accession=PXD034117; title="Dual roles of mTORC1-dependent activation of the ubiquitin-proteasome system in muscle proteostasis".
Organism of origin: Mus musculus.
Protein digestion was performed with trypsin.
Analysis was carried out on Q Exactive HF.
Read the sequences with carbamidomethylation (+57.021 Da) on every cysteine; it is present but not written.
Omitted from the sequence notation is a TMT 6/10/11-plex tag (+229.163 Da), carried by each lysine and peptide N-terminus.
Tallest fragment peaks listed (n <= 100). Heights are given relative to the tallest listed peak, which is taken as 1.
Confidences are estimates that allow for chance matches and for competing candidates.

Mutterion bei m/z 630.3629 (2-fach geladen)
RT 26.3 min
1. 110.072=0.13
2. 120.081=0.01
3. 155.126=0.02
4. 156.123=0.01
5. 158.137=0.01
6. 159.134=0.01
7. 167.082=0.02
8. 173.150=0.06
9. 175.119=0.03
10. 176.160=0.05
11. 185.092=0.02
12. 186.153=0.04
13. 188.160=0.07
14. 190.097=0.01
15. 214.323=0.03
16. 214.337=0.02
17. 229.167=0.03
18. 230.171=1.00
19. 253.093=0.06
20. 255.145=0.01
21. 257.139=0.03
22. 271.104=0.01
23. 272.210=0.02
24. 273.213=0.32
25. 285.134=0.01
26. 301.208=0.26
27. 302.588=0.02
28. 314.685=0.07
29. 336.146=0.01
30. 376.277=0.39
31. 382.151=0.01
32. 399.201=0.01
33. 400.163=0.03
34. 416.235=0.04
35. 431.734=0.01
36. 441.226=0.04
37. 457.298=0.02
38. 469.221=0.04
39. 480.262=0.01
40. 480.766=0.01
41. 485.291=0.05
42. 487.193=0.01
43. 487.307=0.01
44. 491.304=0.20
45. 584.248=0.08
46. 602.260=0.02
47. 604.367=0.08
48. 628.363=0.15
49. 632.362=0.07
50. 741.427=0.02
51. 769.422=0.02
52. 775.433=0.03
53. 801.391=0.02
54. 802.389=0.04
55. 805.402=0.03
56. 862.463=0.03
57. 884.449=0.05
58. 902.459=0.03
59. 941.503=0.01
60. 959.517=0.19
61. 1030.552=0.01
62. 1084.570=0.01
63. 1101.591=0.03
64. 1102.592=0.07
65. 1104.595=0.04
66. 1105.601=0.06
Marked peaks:
376.277,y1+
491.304,y2+
628.363,y3+
775.433,y4+
862.463,y5+
431.734,y5++
959.517,y6+
480.262,y6++
301.208,b1+
485.291,b3+
632.362,b4+
769.422,b5+
884.449,b6+
941.503,y6-H2O+
273.213,a1+
457.298,a3+
604.367,a4+
741.427,a5+
167.082,internal PS-H2O
185.092,internal PS
253.093,internal HD
257.139,internal FH-CO
285.134,internal FH
400.163,internal FHD
469.221,internal PSFH
487.193,internal SFHD
584.248,internal PSFHD
110.072,immonium H
120.081,immonium F
230.171,whole tag
480.766,y6++ isotope
Peptide matches:
1. APSFHDK, near certain, 99%
Precursor mass error: +2.9 ppm
Share of listed intensity explained: 77%
Cleavages seen: 6 of 6
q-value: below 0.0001
Protein: Cytochrome c oxidase subunit 7B, mitochondrial (Cox7b, P56393)
Organism: Mus musculus
Observed mass: 1258.711 Da